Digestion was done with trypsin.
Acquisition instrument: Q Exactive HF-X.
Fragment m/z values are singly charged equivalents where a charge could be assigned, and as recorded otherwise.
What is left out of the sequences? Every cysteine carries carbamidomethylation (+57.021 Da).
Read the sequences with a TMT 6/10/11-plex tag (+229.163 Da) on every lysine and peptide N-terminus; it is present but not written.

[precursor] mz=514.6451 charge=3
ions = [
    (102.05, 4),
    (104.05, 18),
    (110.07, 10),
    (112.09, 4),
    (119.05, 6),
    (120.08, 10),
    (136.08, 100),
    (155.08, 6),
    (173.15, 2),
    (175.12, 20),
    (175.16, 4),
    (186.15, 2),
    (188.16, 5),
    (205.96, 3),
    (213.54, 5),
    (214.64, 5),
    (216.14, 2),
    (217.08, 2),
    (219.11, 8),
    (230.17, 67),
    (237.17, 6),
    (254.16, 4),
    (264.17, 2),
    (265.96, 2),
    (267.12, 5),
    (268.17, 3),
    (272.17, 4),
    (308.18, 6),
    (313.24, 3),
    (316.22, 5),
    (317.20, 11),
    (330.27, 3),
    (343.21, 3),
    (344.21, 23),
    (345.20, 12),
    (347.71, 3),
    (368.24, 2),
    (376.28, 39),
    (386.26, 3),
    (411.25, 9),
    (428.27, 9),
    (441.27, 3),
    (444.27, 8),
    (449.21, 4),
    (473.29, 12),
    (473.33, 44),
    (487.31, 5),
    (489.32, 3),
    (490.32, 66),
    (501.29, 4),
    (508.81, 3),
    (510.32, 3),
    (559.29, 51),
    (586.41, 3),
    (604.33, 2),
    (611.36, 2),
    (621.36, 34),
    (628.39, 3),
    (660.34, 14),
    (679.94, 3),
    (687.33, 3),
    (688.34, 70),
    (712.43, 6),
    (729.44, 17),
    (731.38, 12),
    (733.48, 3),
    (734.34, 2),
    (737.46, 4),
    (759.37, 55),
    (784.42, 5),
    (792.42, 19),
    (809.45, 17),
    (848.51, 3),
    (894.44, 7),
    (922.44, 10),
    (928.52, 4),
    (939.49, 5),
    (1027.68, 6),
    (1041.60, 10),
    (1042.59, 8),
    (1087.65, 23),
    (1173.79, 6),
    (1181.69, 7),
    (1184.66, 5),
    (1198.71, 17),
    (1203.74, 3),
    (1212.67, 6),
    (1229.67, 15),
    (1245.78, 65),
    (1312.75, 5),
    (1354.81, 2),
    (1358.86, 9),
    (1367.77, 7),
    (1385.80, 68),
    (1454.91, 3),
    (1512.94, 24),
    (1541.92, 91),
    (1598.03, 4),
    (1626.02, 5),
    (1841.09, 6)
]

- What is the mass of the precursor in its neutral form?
  1540.913 Da [(m/z − 1.00728) × 3].

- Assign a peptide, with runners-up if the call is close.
  1. NPPRDFLPK: near certain, 99%

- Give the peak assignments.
  112.09 imm R-17; 120.08 imm F; 230.17 whole tag; 237.17 y2^2+; 316.22 a1; 344.21 b1; 347.71 b4^2+; 376.28 y1; 441.27 b2; 473.33 y2; 586.41 y3; 733.48 y4; 792.42 b5-17; 809.45 b5; 848.51 y5; 939.49 b6-17; 1181.69 y8-17; 1198.71 y8; 1541.92 parent